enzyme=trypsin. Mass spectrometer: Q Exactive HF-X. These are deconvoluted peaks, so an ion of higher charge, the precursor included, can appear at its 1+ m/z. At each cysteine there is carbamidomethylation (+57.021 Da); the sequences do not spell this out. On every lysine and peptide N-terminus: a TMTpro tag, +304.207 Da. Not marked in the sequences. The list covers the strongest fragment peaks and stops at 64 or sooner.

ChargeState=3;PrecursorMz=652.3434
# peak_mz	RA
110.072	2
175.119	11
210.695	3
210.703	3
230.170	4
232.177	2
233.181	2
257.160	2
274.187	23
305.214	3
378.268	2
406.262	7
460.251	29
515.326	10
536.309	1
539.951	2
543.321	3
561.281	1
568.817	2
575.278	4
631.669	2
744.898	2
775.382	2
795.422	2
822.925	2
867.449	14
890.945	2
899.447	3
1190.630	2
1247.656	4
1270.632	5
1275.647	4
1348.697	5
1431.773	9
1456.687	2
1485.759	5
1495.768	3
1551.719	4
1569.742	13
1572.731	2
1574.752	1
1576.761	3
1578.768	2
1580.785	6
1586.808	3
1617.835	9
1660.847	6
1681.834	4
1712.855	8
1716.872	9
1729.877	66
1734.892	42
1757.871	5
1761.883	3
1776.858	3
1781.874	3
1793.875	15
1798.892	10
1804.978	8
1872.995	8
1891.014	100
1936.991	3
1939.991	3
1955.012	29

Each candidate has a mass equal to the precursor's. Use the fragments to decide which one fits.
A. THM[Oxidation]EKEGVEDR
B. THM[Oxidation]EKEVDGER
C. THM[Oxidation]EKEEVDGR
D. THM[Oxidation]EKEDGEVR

D
Matched b and y ions per candidate: 7 for A, 7 for B, 7 for C and 10 for D.

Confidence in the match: very high
Fragment annotation:
460.251: y4
1955.012: p
274.187: y2
175.119: y1
515.326: a2
1617.835: b9-CH4SO
1431.773: b7-CH4SO
406.262: b1
1348.697: y9-CH4SO
1485.759: y10-CH4SO
1247.656: y8-H2O
575.278: y5
1681.834: b9
305.214: cleaved tag
543.321: b2
1495.768: b7
568.817: y7++
775.382: y10++
110.072: imm. H
378.268: a1
257.160: y2-NH3